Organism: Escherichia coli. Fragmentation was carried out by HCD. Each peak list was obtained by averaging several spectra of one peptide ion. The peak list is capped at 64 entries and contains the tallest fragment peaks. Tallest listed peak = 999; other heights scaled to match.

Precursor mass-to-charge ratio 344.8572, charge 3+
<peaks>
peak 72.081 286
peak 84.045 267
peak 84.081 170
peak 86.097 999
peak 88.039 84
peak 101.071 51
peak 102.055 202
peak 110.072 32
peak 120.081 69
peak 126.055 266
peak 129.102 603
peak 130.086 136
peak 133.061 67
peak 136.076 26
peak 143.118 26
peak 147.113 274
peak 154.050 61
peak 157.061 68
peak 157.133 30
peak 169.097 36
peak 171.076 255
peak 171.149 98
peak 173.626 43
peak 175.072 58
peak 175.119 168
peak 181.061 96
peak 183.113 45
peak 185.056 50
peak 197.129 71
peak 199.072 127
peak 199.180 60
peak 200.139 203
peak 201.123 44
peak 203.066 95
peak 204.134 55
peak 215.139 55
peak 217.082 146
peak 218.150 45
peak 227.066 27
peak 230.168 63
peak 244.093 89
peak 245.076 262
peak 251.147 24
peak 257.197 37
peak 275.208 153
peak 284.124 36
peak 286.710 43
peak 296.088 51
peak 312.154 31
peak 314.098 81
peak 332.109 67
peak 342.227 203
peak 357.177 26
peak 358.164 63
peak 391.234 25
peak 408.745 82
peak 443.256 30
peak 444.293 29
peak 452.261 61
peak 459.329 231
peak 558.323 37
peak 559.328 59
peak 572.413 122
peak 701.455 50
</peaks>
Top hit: ESDELIAKK
Posterior probability: 99%
Elemental formula: C44H77N11O17 | Calculated monoisotopic mass: 1031.5499 Da | From protein: Triosephosphate isomerase (tpiA, P0A858) | Protein's organism: Escherichia coli | Stretches of unproven order: none
Annotated peaks: 147.113 [y1] | 275.208 [y2] | 173.626 [y3++] | 459.329 [y4] | 230.168 [y4++] | 572.413 [y5] | 286.710 [y5++] | 701.455 [y6] | 408.745 [y7++] | 452.261 [y8++] | 217.082 [b2] | 332.109 [b3] | 129.102 [y1-H2O] | 130.086 [y1-NH3] | 257.197 [y2-H2O] | 342.227 [y6-H2O++] | 443.256 [y8-H2O++] | 199.072 [b2-H2O] | 314.098 [b3-H2O] | 102.055 [a1] | 175.072 [internal-SD-CO] | 185.056 [internal-SD-H2O] | 200.139 [internal-AK] | 203.066 [internal-SD] | 227.066 [internal-DE-H2O] | 245.076 [internal-DE] | 358.164 [internal-DEL] | 84.045 [E-H2O immonium] | 84.081 [K-NH3 immonium] | 86.097 [L/I immonium] | 88.039 [D immonium]